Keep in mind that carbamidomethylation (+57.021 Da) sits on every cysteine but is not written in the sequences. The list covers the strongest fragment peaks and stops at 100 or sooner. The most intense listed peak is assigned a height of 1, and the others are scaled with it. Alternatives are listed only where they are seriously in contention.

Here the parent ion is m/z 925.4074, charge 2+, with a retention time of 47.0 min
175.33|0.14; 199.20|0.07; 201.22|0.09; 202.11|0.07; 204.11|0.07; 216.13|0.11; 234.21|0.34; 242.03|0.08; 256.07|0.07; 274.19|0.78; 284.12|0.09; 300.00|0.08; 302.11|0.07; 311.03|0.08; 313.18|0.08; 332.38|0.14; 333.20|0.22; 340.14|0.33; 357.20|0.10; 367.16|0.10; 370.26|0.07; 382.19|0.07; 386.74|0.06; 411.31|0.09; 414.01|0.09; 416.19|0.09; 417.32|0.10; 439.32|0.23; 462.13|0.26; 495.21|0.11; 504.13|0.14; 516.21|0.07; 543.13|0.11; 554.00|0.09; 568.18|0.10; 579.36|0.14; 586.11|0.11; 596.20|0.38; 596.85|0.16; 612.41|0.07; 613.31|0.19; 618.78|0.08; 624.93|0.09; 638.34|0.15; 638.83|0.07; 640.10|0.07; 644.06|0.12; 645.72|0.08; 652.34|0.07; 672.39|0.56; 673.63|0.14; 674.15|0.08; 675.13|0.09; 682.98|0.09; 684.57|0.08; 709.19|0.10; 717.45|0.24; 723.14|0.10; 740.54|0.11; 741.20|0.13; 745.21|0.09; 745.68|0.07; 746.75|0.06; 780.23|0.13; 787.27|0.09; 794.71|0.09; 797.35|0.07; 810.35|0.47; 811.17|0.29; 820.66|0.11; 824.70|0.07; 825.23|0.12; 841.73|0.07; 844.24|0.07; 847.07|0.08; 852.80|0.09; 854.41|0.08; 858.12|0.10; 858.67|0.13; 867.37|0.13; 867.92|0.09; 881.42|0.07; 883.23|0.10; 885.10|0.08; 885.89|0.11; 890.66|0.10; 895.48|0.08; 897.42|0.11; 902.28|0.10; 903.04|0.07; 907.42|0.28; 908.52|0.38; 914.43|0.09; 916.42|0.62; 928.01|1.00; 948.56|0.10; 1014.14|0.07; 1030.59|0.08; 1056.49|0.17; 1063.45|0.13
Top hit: DDWSGSDGKDDPIEVSK - 0.99
Modifications: none
Theoretical neutral mass: 1848.8014 Da
Mass error: -0.6 ppm
Explained intensity: 25%
Cleavages seen: 10 of 16
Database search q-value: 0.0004
Protein match: Nuclear pore complex protein Nup133 (Nup133, Q8R0G9)
Precursor neutral mass: 1848.800 Da
Assignments: y2-H2O 216.13, y2 234.21, y3 333.20, y4 462.13, b4 504.13, b5-H2O 543.13, y6 672.39, y14++ 717.45, b7-H2O 745.21, y7 787.27, y15++ 810.35, y16++ 867.92, precursor-H2O++ 916.42, y9 1030.59, b10 1063.45

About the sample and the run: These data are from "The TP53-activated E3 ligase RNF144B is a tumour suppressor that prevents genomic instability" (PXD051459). The sample material stems from Mus musculus. Sample details: material: oncogene-expressing (E1A, HRas G12V) mouse embryonic fibroblasts; genotype: control shRNA (Renilla); medium: DMEM with 10% FBS. Digestion of the proteins employed trypsin. Acquisition details: instrument Orbitrap Eclipse, fragmentation HCD. The fragment scans are low resolution (about ±0.5 m/z).